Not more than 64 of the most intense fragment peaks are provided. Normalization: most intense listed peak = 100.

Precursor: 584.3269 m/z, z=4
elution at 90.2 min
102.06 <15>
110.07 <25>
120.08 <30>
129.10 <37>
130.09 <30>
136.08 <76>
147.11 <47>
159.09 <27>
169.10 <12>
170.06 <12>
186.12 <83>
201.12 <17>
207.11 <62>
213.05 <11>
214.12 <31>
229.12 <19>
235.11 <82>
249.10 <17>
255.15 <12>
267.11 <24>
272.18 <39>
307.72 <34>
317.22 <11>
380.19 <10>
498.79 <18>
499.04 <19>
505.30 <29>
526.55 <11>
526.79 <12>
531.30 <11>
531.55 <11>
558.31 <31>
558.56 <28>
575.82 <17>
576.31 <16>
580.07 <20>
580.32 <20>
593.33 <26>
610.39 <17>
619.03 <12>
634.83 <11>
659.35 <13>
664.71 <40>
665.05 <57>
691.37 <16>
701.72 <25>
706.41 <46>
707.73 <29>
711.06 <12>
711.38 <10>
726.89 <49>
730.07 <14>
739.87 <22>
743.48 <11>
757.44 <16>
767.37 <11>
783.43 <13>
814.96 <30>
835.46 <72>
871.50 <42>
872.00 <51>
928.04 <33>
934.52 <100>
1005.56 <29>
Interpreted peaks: 147.11 y1 +K, 307.72 y5 2+, 743.48 y6 +E, 757.44 y13 2+, 505.30 y13 3+, 814.96 y14 2+ +D, 871.50 y15 2+ +I, 928.04 y16 2+ +I, 619.03 y16 3+, 664.71 y17 3+ +H, 498.79 y17 4+, 707.73 y18 3+ +E, 214.12 b2 +NV, 739.87 b13 2+, 659.35 b17 3+, 730.07 b19 3+ +LV, 129.10 y1-H2O, 130.09 y1-NH3, 580.32 b10-H2O 2+, 186.12 a2, 580.07 parent-NH3 4+, 380.19 int EHI, 102.06 imm E, 110.07 imm H, 499.04 y17 4+ isotope, 665.05 y17 3+ isotope, 872.00 y15 2+ isotope
Candidate peptides:
1. NVEHIIDSLRDEGIEVRLVK, 99%
Modified residues: none
Molecular formula: C101H172N30O33
Monoisotopic mass: 2333.2703 Da
Precursor mass error: +3.5 ppm
Intensity explained: 43%
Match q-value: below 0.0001
Source protein: NAD kinase 2, mitochondrial (Nadk2, Q8C5H8)
Taxon: Mus musculus
Residues whose order the peaks leave open: N1-V2, S8-G13, V16-R17, L18-V19

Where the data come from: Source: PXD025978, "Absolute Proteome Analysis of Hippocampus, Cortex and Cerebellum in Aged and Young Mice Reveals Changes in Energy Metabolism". Sample origin: Mus musculus. Sample details: strain: C57BL/10J; extract: SDS lysate, MED FASP LysC and trypsin digest. The proteins were cleaved with trypsin. These are HCD spectra acquired on Q Exactive HF.